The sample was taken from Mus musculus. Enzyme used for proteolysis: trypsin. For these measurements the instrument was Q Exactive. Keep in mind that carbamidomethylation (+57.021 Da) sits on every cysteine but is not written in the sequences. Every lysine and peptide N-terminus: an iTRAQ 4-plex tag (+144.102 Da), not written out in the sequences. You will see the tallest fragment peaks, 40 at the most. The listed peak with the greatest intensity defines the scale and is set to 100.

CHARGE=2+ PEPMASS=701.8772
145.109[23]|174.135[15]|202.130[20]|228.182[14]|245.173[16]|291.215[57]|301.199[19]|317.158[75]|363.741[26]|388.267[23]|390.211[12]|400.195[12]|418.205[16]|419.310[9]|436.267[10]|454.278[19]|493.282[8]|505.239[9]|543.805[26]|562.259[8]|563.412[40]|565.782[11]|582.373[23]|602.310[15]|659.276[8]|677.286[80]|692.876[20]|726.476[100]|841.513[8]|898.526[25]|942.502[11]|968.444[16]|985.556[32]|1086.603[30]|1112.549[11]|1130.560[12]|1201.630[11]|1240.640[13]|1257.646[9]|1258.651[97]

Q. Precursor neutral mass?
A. The neutral mass is 1401.740 Da, from (m/z − 1.00728) × 2.

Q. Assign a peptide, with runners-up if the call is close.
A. GDTSGDYKK - very high

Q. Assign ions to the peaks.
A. [(291.215, "y1 +K"), (563.412, "y2 +K"), (726.476, "y3 +Y"), (898.526, "y5 +GD"), (985.556, "y6 +S"), (493.282, "y6^2"), (1086.603, "y7 +T"), (543.805, "y7^2"), (1201.630, "y8 +D"), (202.130, "b1 +G"), (317.158, "b2 +D"), (418.205, "b3 +T"), (505.239, "b4 +S"), (562.259, "b5 +G"), (677.286, "b6 +D"), (1112.549, "b8 +YK"), (400.195, "b3-H2O"), (659.276, "b6-H2O"), (174.135, "a1"), (390.211, "a3"), (692.876, "precursor-H2O^2"), (436.267, "int. YK"), (145.109, "tag ion")]

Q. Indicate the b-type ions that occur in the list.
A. b1, b2, b3, b4, b5, b6 and b8.